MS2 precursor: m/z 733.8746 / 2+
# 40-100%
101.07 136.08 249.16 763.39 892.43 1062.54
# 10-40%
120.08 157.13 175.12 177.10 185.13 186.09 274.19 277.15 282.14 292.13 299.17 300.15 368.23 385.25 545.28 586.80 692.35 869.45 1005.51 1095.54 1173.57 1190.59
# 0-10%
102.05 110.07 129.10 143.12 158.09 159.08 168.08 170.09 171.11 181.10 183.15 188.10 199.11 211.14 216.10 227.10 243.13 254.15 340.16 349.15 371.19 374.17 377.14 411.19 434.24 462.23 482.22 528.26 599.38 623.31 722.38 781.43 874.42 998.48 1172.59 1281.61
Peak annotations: 175.12 -> y1 +R | 385.25 -> y3 +PL | 545.28 -> y4 +C(cam) | 692.35 -> y5 +F | 763.39 -> y6 +A | 892.43 -> y7 +E | 1005.51 -> y8 +L | 1062.54 -> y9 +G | 1190.59 -> y10 +Q | 277.15 -> b2 +LY | 462.23 -> b4 +QG | 158.09 -> y1-NH3 | 368.23 -> y3-NH3 | 528.26 -> y4-NH3 | 874.42 -> y7-H2O | 1172.59 -> y10-H2O | 1173.57 -> y10-NH3 | 586.80 -> y10-H2O++ | 249.16 -> a2 | 434.24 -> a4 | 143.12 -> GL-CO internal | 171.11 -> GL internal | 183.15 -> PL-CO internal | 186.09 -> QG internal | 211.14 -> PL internal | 243.13 -> LE internal | 282.14 -> GLE-H2O internal | 292.13 -> YQ internal | 299.17 -> QGL internal | 300.15 -> GLE internal | 349.15 -> YQG internal | 371.19 -> GLEA internal | 101.07 -> imm. Q | 102.05 -> imm. E | 120.08 -> imm. F | 136.08 -> imm. Y
Ranked matches: {"LYQGLEAFC(cam)PLR": "near certain"}
Molecular formula: C67H103N17O18S
Monoisotopic mass: 1465.7388 Da
Precursor error: -2.8 ppm
Explained intensity: 77%

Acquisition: Protease for the digest: trypsin. Acquired on Q Exactive HF with HCD.